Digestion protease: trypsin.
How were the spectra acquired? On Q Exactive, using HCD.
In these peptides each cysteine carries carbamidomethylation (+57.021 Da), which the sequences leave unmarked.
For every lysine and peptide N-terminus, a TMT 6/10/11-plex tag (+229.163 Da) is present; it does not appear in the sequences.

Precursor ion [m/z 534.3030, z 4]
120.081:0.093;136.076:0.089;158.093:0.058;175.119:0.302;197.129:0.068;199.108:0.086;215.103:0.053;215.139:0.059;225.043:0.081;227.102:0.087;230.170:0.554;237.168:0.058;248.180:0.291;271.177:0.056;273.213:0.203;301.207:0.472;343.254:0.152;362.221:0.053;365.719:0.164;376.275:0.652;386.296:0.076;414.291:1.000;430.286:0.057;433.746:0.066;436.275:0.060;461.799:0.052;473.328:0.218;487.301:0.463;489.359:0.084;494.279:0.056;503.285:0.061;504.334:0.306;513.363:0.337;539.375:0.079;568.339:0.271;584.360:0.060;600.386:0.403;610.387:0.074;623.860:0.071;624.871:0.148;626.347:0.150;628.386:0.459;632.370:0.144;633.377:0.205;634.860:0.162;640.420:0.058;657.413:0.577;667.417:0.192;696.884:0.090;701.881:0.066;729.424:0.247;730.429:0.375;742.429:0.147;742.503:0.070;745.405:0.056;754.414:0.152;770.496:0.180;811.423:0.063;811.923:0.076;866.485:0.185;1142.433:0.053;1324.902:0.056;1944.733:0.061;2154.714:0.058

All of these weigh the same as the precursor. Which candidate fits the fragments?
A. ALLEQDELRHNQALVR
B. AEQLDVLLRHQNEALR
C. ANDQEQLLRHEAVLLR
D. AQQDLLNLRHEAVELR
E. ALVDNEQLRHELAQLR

Which one? E, ALVDNEQLRHELAQLR.

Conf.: high
What each peak is: 158.09 (y1-NH3), 175.12 (y1), 215.10 (internal VD), 230.17 (tag ion), 271.18 (y2-NH3), 273.21 (a1), 301.21 (b1), 386.30 (a2), 414.29 (b2), 433.75 (y7(2+)), 487.30 (y4), 503.29 (y8-NH3(2+)), 513.36 (b3), 568.34 (y9(2+)), 600.39 (y5), 623.86 (y10-NH3(2+)), 626.35 (b9-NH3(2+)), 628.39 (b4), 632.37 (y10(2+)), 634.86 (b9(2+)), 696.88 (y11(2+)), 729.42 (y6), 742.43 (b5), 745.41 (y12-NH3(2+)), 811.42 (y13(2+)), 811.92 (y13(2+) M+1), 866.49 (y7)